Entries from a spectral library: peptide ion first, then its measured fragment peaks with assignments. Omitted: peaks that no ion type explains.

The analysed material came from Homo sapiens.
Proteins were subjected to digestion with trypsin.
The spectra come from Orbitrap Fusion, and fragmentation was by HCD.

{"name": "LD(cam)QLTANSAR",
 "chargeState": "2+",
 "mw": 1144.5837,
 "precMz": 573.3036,
 "peakList": [[141.067, 43, "int(SA-H2O)"], [145.098, 53, "int(TA-CO)"], [157.110, 41, "y1-H2O"], [158.093, 213, "y1-NH3"], [159.077, 37, "int(SA)"], [173.093, 46, "int(TA)"], [175.120, 541, "y1"], [214.156, 70, "int(QL-CO)"], [242.151, 59, "int(QL)"], [246.157, 103, "y2"], [258.146, 72, "a2"], [286.141, 849, "b2"], [301.116, 497, "int(D(cam)Q)"], [333.191, 111, "y3"], [414.202, 185, "b3"], [430.207, 94, "y4-NH3"], [447.234, 182, "y4"], [501.243, 48, "y5-NH3"], [518.271, 378, "y5"], [601.307, 52, "y6-H2O"], [602.293, 38, "y6-NH3"], [619.320, 999, "y6"], [714.394, 48, "y7-H2O"], [715.380, 37, "y7-NH3"], [732.404, 723, "y7"], [842.450, 91, "y8-H2O"], [843.438, 213, "y8-NH3"], [860.464, 747, "y8"], [1032.511, 107, "y9"]]}
Match confidence: 85%